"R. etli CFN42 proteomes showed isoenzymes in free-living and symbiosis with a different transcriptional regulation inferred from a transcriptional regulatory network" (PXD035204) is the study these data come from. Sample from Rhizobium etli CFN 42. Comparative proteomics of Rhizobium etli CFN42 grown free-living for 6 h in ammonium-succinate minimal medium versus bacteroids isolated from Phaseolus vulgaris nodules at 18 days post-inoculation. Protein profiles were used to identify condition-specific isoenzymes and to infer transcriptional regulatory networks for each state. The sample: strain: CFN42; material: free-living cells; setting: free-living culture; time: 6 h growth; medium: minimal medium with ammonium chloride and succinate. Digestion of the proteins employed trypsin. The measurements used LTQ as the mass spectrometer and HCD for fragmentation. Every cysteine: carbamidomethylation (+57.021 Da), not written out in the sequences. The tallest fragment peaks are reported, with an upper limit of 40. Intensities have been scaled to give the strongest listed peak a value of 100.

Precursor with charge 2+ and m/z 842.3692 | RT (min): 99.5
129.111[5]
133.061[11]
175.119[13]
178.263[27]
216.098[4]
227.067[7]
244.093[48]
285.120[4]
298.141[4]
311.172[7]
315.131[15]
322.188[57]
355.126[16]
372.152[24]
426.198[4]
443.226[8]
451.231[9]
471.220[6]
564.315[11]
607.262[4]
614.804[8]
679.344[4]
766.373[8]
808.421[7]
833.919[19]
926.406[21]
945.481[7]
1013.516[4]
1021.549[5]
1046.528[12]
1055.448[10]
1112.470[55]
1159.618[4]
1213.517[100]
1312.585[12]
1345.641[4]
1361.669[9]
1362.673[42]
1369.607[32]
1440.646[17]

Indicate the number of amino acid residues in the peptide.
The peptide has 15 residues.

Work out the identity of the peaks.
{"y1 +R": 175.12, "y2 +F": 322.19, "y3 +E": 451.23, "y4 +I": 564.32, "y5 +D": 679.34, "y6 +S": 766.37, "y7 +C": 926.41, "y8 +E": 1055.45, "y9 +G": 1112.47, "y10 +T": 1213.52, "y10^2+": 607.26, "y11 +V": 1312.59, "y12 +G": 1369.61, "y13 +A": 1440.65, "b2 +DQ": 244.09, "b3 +A": 315.13, "b4 +G": 372.15, "b5 +V": 471.22, "b2-NH3": 227.07, "b4-NH3": 355.13, "a2": 216.10, "a5": 443.23}

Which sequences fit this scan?
#1 DQAGVTGECSDIEFR | 99%